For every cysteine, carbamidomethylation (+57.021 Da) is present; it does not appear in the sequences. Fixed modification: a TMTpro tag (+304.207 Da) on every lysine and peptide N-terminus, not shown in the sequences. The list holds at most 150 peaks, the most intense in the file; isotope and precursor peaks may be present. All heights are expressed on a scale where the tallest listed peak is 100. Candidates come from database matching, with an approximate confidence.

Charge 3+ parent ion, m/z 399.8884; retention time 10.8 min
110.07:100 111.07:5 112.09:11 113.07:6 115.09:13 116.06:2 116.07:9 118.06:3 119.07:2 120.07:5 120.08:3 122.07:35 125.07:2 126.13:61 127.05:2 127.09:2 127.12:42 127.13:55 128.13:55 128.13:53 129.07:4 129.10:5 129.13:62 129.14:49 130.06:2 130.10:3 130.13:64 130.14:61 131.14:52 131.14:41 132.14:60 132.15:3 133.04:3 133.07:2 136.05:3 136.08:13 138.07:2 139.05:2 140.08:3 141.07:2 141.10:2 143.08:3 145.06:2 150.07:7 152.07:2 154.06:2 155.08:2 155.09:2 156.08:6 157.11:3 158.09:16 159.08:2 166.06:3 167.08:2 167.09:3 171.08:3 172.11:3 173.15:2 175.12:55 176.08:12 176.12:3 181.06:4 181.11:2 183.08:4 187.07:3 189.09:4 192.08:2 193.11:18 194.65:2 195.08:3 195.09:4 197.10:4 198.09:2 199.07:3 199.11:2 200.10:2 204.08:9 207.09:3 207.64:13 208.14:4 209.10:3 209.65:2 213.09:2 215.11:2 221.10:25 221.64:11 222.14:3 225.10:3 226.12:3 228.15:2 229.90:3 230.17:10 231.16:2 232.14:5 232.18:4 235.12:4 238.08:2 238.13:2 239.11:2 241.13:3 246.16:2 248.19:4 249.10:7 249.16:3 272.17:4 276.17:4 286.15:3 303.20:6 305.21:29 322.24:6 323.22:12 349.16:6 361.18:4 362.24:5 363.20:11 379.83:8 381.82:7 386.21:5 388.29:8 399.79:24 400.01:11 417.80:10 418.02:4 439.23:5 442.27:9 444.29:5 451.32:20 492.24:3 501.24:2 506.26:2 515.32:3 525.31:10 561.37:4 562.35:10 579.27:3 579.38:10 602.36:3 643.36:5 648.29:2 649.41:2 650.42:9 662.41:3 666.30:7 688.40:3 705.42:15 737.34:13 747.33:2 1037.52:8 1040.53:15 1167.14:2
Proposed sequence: RASSESTR
Conf.: 90%
Chemical formula: C41[13C]7H85N15[15N]2O18 | Calculated monoisotopic mass: 1196.6434 Da | Mass error: -0.0 ppm | Bond coverage: 7 of 7 | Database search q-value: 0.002 | Protein match: Transducin beta-like protein 2 (Tbl2, Q9R099) | Taxon: Mus musculus | Measured neutral mass: 1196.643 Da
Peaks accounted for: 175.12 y1 +R, 276.17 y2 +T, 363.20 y3 +S, 492.24 y4 +E, 579.27 y5 +S, 666.30 y6 +S, 737.34 y7 +A, 231.16 b1++ +R, 157.11 y1-H2O, 158.09 y1-NH3, 648.29 y6-H2O, 515.32 b2-NH3, 602.36 b3-NH3, 112.09 R-NH3 immonium, 305.21 intact tag, 126.13 reporter, 127.12 reporter, 127.13 reporter, 128.13 reporter, 128.13 reporter, 129.13 reporter, 129.14 reporter, 130.13 reporter, 130.14 reporter, 131.14 reporter, 131.14 reporter, 132.14 reporter, 132.15 reporter, 176.12 y1 iso1

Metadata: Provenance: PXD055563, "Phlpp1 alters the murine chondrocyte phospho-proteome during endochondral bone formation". Sample source (organism): Mus musculus. Sample details: material: chondrocytes; extract: total protein (unenriched); fraction: 02. Digestion of the proteins employed trypsin. Acquisition was done on Orbitrap Fusion Lumos.